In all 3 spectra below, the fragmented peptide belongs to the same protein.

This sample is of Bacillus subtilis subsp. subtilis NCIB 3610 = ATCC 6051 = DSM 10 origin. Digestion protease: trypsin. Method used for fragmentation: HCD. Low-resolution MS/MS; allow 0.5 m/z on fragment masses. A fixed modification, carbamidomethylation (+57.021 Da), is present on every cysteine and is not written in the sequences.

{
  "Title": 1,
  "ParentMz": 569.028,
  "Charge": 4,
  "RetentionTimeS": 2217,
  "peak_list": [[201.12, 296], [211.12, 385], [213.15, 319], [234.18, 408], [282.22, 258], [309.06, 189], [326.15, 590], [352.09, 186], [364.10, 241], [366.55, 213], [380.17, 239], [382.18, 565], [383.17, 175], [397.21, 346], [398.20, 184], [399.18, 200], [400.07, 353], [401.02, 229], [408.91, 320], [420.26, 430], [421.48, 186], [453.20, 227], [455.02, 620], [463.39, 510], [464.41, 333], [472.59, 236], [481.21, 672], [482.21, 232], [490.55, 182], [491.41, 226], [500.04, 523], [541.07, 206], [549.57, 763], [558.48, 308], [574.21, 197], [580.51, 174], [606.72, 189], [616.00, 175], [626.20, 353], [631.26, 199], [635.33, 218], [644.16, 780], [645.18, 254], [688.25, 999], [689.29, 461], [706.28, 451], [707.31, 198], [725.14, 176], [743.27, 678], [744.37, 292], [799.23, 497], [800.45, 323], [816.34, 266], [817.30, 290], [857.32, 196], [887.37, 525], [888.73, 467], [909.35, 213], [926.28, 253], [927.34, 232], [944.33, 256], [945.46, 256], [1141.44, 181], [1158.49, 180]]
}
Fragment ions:
234.18	y2
364.10	b3-H2O
382.18	b3
383.17	b3 M+1
420.26	y3
453.20	a4 or y9(2+)
481.21	b4
482.21	b4 M+1
491.41	y4
558.48	y11(2+)
574.21	y5-H2O
616.00	y12(2+)
644.16	b5
645.18	b5 M+1
706.28	y7
707.31	y7 M+1
743.27	b6
744.37	b6 M+1
816.34	y8-H2O
857.32	b7
944.33	b8
1141.44	b10-NH3
1158.49	b10
Candidate: EDHVYVNSVDPLAQGGTAWSK (99%)

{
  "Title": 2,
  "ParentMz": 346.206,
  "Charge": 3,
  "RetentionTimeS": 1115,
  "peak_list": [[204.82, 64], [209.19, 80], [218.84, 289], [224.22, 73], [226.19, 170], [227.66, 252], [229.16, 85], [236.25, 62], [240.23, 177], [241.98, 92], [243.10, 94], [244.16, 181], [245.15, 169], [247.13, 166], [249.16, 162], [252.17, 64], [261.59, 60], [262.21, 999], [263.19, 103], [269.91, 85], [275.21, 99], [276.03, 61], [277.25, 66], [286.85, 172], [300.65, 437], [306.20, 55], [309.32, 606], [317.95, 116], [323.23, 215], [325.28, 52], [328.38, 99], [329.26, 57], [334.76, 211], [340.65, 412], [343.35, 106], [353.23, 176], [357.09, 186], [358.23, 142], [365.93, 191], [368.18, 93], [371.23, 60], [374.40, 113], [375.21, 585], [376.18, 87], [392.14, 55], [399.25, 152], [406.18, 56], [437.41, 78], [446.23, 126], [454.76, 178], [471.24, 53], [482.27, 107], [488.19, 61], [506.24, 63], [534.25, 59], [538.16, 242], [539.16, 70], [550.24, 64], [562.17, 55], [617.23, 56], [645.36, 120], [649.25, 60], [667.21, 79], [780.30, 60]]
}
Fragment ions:
229.16	a2
240.23	b2-NH3
244.16	y2-H2O
262.21	y2
269.91	y4(2+)
353.23	b3-NH3
375.21	y3
376.18	y3 M+1
454.76	y7(2+)
538.16	y4
539.16	y4 M+1
667.21	y5
780.30	y6
Candidate: KKIEYLDK (99%)

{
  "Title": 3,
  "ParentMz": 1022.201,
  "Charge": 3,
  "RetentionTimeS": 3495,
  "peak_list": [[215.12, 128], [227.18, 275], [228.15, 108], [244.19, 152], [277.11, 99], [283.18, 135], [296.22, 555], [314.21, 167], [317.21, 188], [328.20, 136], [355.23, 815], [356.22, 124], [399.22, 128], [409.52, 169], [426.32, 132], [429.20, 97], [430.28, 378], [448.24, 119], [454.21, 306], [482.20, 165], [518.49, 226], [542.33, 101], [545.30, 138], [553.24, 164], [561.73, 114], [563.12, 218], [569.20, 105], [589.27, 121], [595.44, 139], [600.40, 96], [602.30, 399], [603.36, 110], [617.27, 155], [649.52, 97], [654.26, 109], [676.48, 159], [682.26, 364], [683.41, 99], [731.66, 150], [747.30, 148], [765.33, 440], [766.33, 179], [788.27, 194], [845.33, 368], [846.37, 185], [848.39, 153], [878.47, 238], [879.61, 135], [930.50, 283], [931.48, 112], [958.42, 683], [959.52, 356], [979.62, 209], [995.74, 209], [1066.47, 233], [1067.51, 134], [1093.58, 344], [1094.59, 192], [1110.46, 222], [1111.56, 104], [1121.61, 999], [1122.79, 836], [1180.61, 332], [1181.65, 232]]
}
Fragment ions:
317.21	y3
430.28	y4
545.30	y5
569.20	b5
602.30	y6
603.36	y6 M+1
682.26	b6
683.41	b6 M+1
765.33	y7
766.33	y7 M+1
845.33	b7
846.37	b7 M+1
878.47	y8
879.61	y8 M+1
930.50	a8
958.42	b8
959.52	b8 M+1
979.62	y9
1066.47	y10
1067.51	y10 M+1
1093.58	a9 or b18(2+)
1110.46	y19(2+)
1121.61	b9
1122.79	b9 M+1
1180.61	y11
1181.65	y11 M+1
Candidate: IRQGNIYIYPEQVYFNSTLYGDLGLK (99%)

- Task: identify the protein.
  Iron-uptake system-binding protein (feuA, P40409).

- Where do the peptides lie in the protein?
  KKIEYLDK (39-46), IRQGNIYIYPEQVYFNSTLYGDLGLK (198-223), EDHVYVNSVDPLAQGGTAWSK (283-303).

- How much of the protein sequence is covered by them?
  Covered residues: 55/317 (17%).